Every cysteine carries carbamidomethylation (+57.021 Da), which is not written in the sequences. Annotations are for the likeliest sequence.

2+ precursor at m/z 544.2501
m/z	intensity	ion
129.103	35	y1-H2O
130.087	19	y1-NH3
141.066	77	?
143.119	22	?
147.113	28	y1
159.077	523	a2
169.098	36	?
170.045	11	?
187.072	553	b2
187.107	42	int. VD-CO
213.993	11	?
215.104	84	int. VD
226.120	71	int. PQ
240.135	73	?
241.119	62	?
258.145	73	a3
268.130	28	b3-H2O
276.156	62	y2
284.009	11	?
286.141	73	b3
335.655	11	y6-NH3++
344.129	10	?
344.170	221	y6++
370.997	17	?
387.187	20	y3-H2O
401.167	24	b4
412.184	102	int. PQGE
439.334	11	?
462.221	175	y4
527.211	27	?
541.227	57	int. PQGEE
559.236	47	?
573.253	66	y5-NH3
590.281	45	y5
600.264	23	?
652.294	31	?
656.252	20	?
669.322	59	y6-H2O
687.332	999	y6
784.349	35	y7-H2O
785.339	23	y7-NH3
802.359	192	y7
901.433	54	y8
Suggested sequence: DAVDPQGEEK, 0.99
Mods: none
Molecular formula: C44H70N12O20
Monoisotopic mass: 1086.4829 Da
Error: +2.5 ppm
Cleavages seen: 7 of 9
Neutral mass: 1086.486 Da

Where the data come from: Organism(s): Homo sapiens. MS2 fragmentation method: HCD.